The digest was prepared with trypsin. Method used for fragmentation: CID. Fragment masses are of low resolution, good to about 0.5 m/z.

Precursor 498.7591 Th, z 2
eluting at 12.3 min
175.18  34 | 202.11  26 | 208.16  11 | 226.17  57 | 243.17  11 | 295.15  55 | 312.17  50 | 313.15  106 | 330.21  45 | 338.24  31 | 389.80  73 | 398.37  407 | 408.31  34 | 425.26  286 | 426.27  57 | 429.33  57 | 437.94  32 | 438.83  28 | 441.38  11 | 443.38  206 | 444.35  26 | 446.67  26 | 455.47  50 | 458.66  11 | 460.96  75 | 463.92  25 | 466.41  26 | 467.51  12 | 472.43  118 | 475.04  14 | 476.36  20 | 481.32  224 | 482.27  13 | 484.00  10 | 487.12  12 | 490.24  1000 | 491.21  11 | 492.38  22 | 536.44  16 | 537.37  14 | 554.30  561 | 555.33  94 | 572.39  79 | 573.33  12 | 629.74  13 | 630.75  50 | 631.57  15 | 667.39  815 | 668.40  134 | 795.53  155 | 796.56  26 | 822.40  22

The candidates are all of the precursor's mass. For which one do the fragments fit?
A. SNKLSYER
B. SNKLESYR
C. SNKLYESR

B = SNKLESYR. b and y ion matches: 11 for A, 13 for B and 10 for C.

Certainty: high, 99%
Explained peaks:
175.18  y1
202.11  b2
312.17  b3-H2O
313.15  b3-NH3
330.21  b3
338.24  y2
398.37  y6++
408.31  y3-NH3
425.26  y3
443.38  b4
444.35  b4 isotope
455.47  y7++
490.24  parent-H2O++
554.30  y4
572.39  b5
573.33  b5 isotope
667.39  y5
668.40  y5 isotope
795.53  y6
796.56  y6 isotope
822.40  b7